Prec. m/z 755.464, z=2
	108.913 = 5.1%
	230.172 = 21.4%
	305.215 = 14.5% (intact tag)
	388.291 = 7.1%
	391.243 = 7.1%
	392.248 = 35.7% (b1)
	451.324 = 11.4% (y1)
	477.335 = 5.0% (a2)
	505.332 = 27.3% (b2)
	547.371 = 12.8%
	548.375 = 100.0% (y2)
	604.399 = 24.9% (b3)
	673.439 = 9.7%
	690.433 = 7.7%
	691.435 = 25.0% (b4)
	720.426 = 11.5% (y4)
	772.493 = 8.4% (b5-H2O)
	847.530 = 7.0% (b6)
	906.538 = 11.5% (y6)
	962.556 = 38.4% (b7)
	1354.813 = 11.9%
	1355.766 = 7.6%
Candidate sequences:
#1 (tmtpro)-SIVSVGDPK(tmtpro) (prob. 0.99)
Mods: a TMTpro tag on the N-terminus and a TMTpro tag on K9
Cleavages seen: 8 of 8
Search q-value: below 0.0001
Observed mass: 1508.913 Da
Residues whose order the peaks leave open: none

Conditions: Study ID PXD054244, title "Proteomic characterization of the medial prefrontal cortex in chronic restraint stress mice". Source species: Mus musculus. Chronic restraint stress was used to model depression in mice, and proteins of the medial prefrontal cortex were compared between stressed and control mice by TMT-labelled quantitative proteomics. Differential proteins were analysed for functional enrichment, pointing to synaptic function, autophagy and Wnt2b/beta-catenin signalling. Sample conditions: material: medial prefrontal cortex. The protein sample was treated with trypsin for digestion. Instrument used: Orbitrap Fusion Lumos.